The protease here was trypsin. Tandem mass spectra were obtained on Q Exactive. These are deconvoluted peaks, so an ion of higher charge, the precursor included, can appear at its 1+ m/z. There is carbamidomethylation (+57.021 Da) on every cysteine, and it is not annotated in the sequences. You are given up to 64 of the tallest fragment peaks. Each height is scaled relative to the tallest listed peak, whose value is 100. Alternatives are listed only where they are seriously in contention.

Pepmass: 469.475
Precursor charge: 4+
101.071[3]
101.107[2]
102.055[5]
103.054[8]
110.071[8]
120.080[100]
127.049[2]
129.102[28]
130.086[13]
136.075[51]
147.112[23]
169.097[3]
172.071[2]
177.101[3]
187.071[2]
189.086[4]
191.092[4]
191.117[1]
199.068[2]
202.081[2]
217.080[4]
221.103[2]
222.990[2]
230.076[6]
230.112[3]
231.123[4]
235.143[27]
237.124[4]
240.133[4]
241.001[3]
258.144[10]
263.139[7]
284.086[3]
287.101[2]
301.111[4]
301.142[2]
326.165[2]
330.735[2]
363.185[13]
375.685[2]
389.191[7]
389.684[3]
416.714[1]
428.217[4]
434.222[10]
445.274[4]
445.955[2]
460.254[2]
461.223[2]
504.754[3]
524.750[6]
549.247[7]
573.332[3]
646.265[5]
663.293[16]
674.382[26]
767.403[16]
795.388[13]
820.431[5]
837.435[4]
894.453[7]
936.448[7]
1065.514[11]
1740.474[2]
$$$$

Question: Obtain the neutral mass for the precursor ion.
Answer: 1873.871 Da, calculated as (m/z − 1.00728) × 4.

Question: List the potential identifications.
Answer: KHHQTYVNGFNDASEK - 0.99

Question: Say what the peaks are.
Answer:
101.071  imm Q
101.107  a1
102.055  imm E
110.071  imm H
120.080  imm F
129.102  y1-H2O
130.086  y1-NH3
136.075  imm Y
147.112  y1
172.071  internal NG
187.071  internal DA
189.086  internal SE-CO
199.068  internal SE-H2O
202.081  internal ND-CO
217.080  internal SE
230.076  internal ND
230.112  internal QT
235.143  internal YV-CO
258.144  y2-H2O
263.139  internal YV
301.111  internal NDA
363.185  y3
389.191  b6-H2O 2+
389.684  b6-NH3 2+
434.222  y4
504.754  b8 2+
524.750  b9-NH3 2+
549.247  y5
646.265  y6-NH3
663.293  y6
795.388  b6
894.453  b7
1065.514  b9

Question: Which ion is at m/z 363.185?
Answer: At m/z 363.185: y3, corresponding to the last 3 residues (SEK), charge 1+.